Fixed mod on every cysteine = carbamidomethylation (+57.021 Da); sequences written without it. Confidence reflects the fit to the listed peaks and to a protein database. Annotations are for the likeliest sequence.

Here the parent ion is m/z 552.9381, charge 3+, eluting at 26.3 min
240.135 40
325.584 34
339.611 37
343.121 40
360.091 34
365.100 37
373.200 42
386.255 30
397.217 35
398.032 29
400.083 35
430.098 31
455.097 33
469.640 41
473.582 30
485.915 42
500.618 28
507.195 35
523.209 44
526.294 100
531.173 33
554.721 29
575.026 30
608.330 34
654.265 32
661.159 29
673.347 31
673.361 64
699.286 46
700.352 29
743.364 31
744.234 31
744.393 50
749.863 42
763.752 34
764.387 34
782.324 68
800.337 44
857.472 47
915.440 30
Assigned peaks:
526.29 y4
673.36 y5 +F
744.39 y6 +A
857.47 y7 +L
608.33 y10^2+ +KET
699.29 b6
800.34 b7 +T
700.35 y12-H2O^2+
764.39 y13-H2O^2+
782.32 b7-H2O
Ranking:
  [Gln->pyro-Glu]-QQSDKETLAFHLEK | 0.90
Modifications: cyclisation to pyroglutamate on the N-terminus
Chemical formula: C73H113N19O25
Calculated mass: 1655.8155 Da
Error: -13.9 ppm
Neutral mass: 1655.792 Da

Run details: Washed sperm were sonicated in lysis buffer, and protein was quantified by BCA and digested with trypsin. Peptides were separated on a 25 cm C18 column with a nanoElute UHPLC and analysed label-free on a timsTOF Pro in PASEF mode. Cleaved with trypsin. Instrument for these spectra: timsTOF Pro.